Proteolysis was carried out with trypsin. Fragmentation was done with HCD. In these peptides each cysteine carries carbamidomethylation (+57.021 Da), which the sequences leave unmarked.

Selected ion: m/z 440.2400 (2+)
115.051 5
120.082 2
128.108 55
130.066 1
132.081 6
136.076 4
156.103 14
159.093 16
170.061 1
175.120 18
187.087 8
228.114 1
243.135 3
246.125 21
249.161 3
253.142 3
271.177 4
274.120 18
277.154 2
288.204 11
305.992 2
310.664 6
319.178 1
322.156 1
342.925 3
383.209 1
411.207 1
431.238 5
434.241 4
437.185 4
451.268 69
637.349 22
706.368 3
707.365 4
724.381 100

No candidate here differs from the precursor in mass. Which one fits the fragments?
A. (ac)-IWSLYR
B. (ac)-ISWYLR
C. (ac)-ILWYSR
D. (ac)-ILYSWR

B, sequence (ac)-ISWYLR.

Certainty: firm
Peak assignments: 128.108 a1, 136.076 imm. Y, 156.103 b1, 159.093 imm. W, 175.120 y1, 243.135 b2, 246.125 internal SW-CO, 249.161 internal YL-CO, 271.177 y2-NH3, 274.120 internal SW, 277.154 internal YL, 288.204 y2, 310.664 y4-NH3++, 319.178 y4++, 411.207 b3-H2O, 431.238 p-H2O++, 434.241 y3-NH3, 437.185 internal SWY, 451.268 y3, 637.349 y4, 706.368 y5-H2O, 724.381 y5